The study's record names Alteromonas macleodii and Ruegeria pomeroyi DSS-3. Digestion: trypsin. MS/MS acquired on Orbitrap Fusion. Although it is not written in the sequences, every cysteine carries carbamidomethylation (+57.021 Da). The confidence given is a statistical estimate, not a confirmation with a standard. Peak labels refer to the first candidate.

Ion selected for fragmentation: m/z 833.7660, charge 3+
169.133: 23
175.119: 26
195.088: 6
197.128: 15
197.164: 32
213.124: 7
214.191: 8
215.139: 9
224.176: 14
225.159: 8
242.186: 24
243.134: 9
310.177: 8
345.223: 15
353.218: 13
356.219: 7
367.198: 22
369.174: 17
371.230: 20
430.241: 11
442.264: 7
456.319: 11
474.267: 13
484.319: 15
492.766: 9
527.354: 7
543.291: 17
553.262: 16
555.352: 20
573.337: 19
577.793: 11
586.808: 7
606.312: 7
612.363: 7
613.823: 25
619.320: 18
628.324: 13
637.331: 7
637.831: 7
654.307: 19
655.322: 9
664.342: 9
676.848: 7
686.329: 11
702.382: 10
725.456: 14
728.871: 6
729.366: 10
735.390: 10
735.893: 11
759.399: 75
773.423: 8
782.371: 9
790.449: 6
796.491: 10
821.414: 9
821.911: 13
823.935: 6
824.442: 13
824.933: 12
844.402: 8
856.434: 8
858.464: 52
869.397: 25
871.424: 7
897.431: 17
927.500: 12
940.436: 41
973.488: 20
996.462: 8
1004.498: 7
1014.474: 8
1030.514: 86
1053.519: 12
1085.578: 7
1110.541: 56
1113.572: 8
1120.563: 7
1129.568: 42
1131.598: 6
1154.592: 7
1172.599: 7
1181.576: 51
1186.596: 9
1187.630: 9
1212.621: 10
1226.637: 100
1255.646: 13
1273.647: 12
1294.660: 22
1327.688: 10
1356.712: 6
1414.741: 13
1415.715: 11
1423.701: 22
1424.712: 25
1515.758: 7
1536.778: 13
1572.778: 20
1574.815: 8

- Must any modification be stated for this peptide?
  No modifications to list.

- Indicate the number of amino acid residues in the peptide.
  Length: 24 residues.

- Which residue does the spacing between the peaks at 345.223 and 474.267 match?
  The spacing comes out at 129.044. That corresponds to glutamate (E), residue mass 129.043.

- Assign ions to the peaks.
  - 175.119: y1
- 345.223: y3
- 474.267: y4
- 573.337: y5
- 702.382: y6
- 759.399: y7
- 858.464: y8
- 973.488: y9
- 1030.514: y10
- 1129.568: y11
- 1226.637: y12
- 613.823: y12²⁺
- 1327.688: y13
- 664.342: y13²⁺
- 1414.741: y14
- 1515.758: y15
- 1572.778: y16
- 1004.498: y20²⁺
- 242.186: b2
- 790.449: b7
- 927.500: b8
- 492.766: b9²⁺
- 1085.578: b10
- 543.291: b10²⁺
- 1172.599: b11
- 586.808: b11²⁺
- 1273.647: b12
- 637.331: b12²⁺
- 735.390: b14²⁺
- 821.414: b16²⁺
- 1113.572: b22²⁺
- 1120.563: y22-H2O²⁺
- 224.176: b2-H2O
- 225.159: b2-NH3
- 773.423: b7-NH3
- 1154.592: b11-H2O
- 577.793: b11-H2O²⁺
- 1255.646: b12-H2O
- 628.324: b12-H2O²⁺
- 676.848: b13-H2O²⁺
- 214.191: a2
- 169.133: PV-CO internal
- 195.088: HG internal
- 197.128: PV internal
- 369.174: PVGD internal
- 637.831: b12²⁺ iso1
- 735.893: b14²⁺ iso1
- 821.911: b16²⁺ iso1

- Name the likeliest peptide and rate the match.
  KISYINAHGTSTPVGDVGEVEAVR
Confidence in the match: 0.99
Probably mixed in: KLELAGLASQTGEGYK, charge 2, m/z 832.94; its peaks: y2 310.177, y3 367.198, b3 371.230, y5 553.262, b5 555.352, y6 654.307, b7 725.456, y7 782.371, b8 796.491, y8 869.397, y9 940.436, y10 1053.519, y11 1110.541, y12 1181.576, y13 1294.660, y14 1423.701, y15 1536.778